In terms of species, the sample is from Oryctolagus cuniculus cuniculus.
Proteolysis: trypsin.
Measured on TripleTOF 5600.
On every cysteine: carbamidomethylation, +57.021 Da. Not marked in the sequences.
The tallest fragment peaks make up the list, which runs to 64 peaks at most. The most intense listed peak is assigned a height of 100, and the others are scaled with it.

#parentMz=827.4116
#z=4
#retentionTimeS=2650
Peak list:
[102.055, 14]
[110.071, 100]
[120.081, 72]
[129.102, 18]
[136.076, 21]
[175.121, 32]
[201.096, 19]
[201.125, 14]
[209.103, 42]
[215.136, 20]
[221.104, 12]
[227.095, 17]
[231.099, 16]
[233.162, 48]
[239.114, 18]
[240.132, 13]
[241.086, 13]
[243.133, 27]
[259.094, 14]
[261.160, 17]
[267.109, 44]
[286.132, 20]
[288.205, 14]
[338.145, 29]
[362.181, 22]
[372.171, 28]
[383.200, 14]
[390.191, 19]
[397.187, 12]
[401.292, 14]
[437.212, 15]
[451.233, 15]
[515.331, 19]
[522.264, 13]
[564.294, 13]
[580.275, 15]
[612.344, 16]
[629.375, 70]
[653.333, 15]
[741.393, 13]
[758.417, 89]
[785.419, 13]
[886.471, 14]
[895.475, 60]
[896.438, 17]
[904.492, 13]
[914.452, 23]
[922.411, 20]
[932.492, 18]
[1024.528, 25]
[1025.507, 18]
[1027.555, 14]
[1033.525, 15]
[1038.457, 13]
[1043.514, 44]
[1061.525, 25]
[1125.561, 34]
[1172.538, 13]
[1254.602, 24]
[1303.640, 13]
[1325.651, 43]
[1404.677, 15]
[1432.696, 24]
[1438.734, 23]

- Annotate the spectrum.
  y1 (175.121), y2 (288.205), y3 (401.292), y4 (515.331), y5 (629.375), y6 (758.417), y7 (895.475), y8 (1024.528), y9 (1125.561), y10 (1254.602), y11 (1325.651), y12 (1438.734), b2 (261.160), b7 (932.492), b8 (1061.525), b10 (1303.640), b11 (1432.696), y5-NH3 (612.344), y6-NH3 (741.393), b6-H2O (785.419), b8-H2O (1043.514), b8-H2O++ (522.264), a2 (233.162), a7 (904.492), int AH (209.103), int ET (231.099), int HE-CO (239.114), int LE (243.133), int EE (259.094), int HE (267.109), int AHE (338.145), int EVAH (437.212), int AHEL (451.233), immonium E (102.055), immonium H (110.071), immonium F (120.081)

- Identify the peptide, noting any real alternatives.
  FLEERKEELEEVAHELAETEHENNLLR (prob. 99%)

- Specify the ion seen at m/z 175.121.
  m/z 175.121, ion y1, the last residue (R), charge 1+.

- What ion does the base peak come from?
  The annotation at m/z 110.071 is immonium H, which stands for the immonium ion of histidine.

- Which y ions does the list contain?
  y1, y2, y3, y4, y5, y6, y7, y8, y9, y10, y11 and y12.